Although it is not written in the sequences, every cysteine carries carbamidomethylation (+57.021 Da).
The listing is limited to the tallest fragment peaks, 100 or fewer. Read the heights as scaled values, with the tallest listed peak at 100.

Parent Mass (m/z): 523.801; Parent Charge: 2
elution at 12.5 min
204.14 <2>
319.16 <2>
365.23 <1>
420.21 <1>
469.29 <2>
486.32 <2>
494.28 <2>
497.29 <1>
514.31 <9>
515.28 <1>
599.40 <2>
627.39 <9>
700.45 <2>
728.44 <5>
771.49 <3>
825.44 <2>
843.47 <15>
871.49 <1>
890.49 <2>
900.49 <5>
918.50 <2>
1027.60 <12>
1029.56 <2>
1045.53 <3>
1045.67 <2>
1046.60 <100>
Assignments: 1046.60 -> precursor, 843.47 -> b7, 514.31 -> b4, 627.39 -> b5, 900.49 -> b8, 728.44 -> b6, 319.16 -> y3, 599.40 -> a5, 700.45 -> a6, 486.32 -> a4, 825.44 -> b7-H2O, 890.49 -> y8, 204.14 -> y2, 515.28 -> precursor-NH3^2, 420.21 -> y4, 497.29 -> b4-NH3
Ranked matches: {"RPIFITN[+0.9840]GK": "99%"}
Calculated monoisotopic mass: 1045.5920 Da
Matched intensity: 84%
From protein: Arsenate reductase and related (Amuc_0237, B2UMD1)
Residues: 95-103
Observed mass: 1045.587 Da
Residues whose order the peaks leave open: P2-F4

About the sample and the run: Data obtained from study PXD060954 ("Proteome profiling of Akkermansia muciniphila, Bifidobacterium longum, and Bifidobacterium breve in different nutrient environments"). Sample origin: Akkermansia muciniphila ATCC BAA-835. Enzyme used for proteolysis: trypsin. Recorded on timsTOF Pro.